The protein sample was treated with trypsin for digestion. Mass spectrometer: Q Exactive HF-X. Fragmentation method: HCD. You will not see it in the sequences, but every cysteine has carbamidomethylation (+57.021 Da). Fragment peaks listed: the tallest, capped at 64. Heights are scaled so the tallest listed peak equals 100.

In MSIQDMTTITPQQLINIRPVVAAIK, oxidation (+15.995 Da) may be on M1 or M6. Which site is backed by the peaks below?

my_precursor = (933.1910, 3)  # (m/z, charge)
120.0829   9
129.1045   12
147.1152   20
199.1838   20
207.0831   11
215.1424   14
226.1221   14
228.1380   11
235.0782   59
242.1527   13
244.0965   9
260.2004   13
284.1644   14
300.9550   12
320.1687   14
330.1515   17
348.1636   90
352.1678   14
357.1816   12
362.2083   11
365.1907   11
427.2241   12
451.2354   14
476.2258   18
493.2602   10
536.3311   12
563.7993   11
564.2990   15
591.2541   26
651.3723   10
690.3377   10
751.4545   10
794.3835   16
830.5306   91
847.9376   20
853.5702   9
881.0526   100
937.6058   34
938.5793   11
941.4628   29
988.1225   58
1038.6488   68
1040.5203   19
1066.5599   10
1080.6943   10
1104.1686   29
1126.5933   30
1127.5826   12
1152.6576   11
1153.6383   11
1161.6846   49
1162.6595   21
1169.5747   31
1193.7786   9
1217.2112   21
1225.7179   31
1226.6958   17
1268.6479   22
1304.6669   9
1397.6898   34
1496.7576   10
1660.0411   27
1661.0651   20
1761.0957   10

The peptide is M[Oxidation]SIQDMTTITPQQLINIRPVVAAIK, with the modification on M1. The evidence from b2 at 235.0782, b3 at 348.1636 and y21^2 at 1161.6846 fits M1 and not M6.

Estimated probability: 0.90
Interpreted peaks: 147.1152 y1, 260.2004 y2, 853.5702 y8, 1080.6943 y10, 1193.7786 y11, 1660.0411 y15, 830.5306 y15^2, 1761.0957 y16, 881.0526 y16^2, 937.6058 y17^2, 988.1225 y18^2, 1038.6488 y19^2, 1104.1686 y20^2, 1161.6846 y21^2, 1225.7179 y22^2, 235.0782 b2, 348.1636 b3, 476.2258 b4, 591.2541 b5, 129.1045 y1-18, 1217.2112 y22-17^2, 284.1644 b3-64, 330.1515 b3-18, 207.0831 a2, 320.1687 a3, 215.1424 int(TI), 226.1221 int(PQ), 228.1380 int(IN), 242.1527 int(IQ), 244.0965 int(QD), 357.1816 int(IQD)
Probably co-isolated: GNPTVEVEVFTEAGGFGR/2 at m/z 933.47, with 493.2602 y5, 564.2990 y6, 941.4628 y9, 1169.5747 y11, 1268.6479 y12, 1397.6898 y13, 1496.7576 y14